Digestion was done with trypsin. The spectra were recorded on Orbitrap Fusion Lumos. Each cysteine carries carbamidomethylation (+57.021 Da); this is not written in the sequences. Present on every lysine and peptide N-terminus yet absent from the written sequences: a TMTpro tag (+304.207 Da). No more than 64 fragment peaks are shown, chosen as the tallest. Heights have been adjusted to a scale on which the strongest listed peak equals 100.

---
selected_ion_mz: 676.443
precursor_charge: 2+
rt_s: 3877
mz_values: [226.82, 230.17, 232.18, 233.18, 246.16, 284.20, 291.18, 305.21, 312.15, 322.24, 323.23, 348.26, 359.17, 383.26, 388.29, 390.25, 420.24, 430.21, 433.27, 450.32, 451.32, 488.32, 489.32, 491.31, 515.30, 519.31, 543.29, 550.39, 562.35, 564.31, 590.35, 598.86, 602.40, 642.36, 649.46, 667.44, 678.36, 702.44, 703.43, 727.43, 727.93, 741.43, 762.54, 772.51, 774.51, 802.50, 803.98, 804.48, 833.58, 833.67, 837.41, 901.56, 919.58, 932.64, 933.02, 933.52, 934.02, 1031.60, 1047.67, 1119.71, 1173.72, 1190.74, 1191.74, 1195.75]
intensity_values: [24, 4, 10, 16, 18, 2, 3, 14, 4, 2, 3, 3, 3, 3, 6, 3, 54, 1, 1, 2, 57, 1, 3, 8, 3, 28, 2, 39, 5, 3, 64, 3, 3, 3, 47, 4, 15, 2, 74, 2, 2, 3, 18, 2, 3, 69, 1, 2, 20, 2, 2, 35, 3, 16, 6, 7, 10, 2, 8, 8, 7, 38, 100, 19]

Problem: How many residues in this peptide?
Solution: Length: 7 residues.

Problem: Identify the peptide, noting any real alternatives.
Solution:
- DVAIVVK [0.99]

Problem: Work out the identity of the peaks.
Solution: 284.20 is VAI internal, 305.21 is whole tag, 383.26 is VAIV internal, 420.24 is b1, 451.32 is y1, 491.31 is a2, 519.31 is b2, 550.39 is y2, 562.35 is a3, 590.35 is b3, 649.46 is y3, 667.44 is p-H2O^2, 703.43 is b4, 762.54 is y4, 774.51 is a5, 802.50 is b5, 833.58 is y5, 901.56 is b6, 932.64 is y6

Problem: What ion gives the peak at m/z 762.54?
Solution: The identity of the m/z 762.54 peak is y4: the last 4 residues (IVVK), charge 1+.

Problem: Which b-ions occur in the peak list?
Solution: b1, b2, b3, b4, b5 and b6.

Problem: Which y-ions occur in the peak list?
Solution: y1, y2, y3, y4, y5 and y6.